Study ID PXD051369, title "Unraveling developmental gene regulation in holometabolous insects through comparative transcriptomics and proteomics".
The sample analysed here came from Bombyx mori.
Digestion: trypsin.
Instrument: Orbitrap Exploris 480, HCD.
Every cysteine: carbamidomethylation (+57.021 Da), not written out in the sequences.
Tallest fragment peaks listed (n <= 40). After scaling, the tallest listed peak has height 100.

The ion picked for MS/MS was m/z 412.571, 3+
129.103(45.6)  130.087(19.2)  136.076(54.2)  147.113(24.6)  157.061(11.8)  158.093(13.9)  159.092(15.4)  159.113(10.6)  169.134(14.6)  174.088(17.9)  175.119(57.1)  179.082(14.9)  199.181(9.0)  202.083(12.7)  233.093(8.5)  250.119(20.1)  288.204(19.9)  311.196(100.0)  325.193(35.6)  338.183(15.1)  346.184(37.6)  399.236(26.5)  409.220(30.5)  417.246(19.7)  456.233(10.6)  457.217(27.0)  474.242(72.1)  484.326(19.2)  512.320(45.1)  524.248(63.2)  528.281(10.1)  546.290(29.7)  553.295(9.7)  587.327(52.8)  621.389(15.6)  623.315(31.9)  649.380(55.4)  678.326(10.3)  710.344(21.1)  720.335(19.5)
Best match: LRELHLQGNR [99%]
Elemental formula: C52H90N20O15 | Calculated monoisotopic mass: 1234.6895 Da | Matched intensity: 42% | Observed mass: 1234.691 Da
Peaks accounted for: 474.242: y4, 175.119: y1, 649.380: b5, 587.327: y5, 512.320: b4, 346.184: y3, 325.193: b5²⁺, 457.217: y4-NH3, 399.236: b3, 484.326: a4, 621.389: a5, 158.093: y1-NH3, 456.233: y4-H2O, 553.295: y9-NH3²⁺